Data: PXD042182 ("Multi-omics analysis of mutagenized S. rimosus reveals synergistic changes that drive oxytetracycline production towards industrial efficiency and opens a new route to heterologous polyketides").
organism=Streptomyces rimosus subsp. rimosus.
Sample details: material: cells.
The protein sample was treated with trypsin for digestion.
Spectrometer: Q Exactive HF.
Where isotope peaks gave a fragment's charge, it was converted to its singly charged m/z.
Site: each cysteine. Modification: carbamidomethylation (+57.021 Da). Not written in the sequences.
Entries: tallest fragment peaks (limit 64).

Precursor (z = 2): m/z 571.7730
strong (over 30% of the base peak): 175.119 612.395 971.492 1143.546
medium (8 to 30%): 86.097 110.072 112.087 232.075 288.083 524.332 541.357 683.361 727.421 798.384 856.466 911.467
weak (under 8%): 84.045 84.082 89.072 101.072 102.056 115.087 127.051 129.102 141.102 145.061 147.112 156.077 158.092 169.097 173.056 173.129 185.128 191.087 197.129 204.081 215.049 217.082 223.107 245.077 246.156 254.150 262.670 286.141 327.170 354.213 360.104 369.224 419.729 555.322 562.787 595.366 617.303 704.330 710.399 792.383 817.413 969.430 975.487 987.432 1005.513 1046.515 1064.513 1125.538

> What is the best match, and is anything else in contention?
ACLDSAAAHAR
Assignment confidence: 0.99

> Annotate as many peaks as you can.
86.097,imm. L/I
110.072,imm. H
112.087,imm. R-NH3
158.092,y1-NH3
175.119,y1
204.081,a2
232.075,b2
246.156,y2
683.361,y7
798.384,y8
911.467,y9

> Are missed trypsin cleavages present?
It has none.

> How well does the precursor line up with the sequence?
The error is +1.4 ppm relative to the theoretical m/z of 571.7722.

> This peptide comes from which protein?
Glutaryl-CoA dehydrogenase (acd, A0ABY3Z0D7), residues 244 to 254.

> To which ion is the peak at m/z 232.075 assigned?
The peak at m/z 232.075 is assigned to b2, which represents the first 2 residues (AC), charge 1+.